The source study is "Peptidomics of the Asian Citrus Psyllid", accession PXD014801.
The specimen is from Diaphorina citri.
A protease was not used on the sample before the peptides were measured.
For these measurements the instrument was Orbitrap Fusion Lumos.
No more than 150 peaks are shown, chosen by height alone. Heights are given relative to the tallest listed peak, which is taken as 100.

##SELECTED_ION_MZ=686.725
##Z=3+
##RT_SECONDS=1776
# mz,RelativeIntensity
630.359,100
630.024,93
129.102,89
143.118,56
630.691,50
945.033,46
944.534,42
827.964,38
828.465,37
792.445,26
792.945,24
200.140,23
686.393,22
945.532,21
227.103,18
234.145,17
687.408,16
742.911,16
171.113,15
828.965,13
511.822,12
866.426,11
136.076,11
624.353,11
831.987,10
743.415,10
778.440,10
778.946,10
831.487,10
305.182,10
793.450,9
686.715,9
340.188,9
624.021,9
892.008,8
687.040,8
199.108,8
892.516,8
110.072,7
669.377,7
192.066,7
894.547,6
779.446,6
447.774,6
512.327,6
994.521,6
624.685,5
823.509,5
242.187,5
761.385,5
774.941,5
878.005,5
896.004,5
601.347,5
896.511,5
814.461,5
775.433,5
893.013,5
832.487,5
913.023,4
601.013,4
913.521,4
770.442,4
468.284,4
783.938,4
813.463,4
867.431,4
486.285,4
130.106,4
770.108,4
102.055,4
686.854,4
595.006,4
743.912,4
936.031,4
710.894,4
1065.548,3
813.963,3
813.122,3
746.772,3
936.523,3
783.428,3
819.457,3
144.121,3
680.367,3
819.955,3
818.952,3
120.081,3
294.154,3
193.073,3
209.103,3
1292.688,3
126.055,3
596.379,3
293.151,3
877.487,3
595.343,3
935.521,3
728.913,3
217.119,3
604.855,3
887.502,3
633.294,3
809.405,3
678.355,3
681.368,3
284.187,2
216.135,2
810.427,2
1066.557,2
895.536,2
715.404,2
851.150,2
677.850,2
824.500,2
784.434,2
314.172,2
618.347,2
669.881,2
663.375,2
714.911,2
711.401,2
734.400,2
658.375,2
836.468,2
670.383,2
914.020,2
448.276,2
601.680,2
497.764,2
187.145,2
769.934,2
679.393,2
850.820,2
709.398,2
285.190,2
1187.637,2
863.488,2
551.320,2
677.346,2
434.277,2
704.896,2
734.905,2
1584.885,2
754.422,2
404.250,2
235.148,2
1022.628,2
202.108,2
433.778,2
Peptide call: AVPELKKNIAKGEEFVAKS [99%]
PTMs: none
Chemical formula: C93H156N24O28
Theoretical neutral mass: 2057.1521 Da
Bonds covered: 14 of 18
Protein match: Malate dehydrogenase, mitochondrial (LOC103509286, A0A3Q0IXQ7)
Order taken from the database: A1-V2, N8-A10, K18-S19
Fragment annotation: y2 (234.145); y3 (305.182); y4 (404.250); y5 (551.320); y6 (680.367); y7 (809.405); y8 (866.426); y9 (994.521); y9++ (497.764); y12 (1292.688); y13++ (710.894); y14++ (774.941); y15++ (831.487); y16++ (896.004); y17++ (944.534); y17+++ (630.024); b2 (171.113); b14++ (754.422); b15++ (827.964); b17++ (913.023); y2-H2O (216.135); y2-NH3 (217.119); y17-H2O++ (935.521); b15-H2O++ (818.952); a2 (143.118); PEL internal (340.188); PELK internal (468.284); PELKK internal (596.379); imm(E) (102.055); imm(F) (120.081); a2 isotope (144.121); y2 isotope (235.148); y17+++ isotope (630.359); y17+++ 2nd isotope (630.691); y6 isotope (681.368); y13++ isotope (711.401); b15-H2O++ isotope (819.457); b15-H2O++ 2nd isotope (819.955); b15++ isotope (828.465); b15++ 2nd isotope (828.965); y15++ isotope (831.987); y15++ 2nd isotope (832.487); y8 isotope (867.431); y16++ isotope (896.511); b17++ isotope (913.521); b17++ 2nd isotope (914.020); y17++ isotope (945.033); y17++ 2nd isotope (945.532)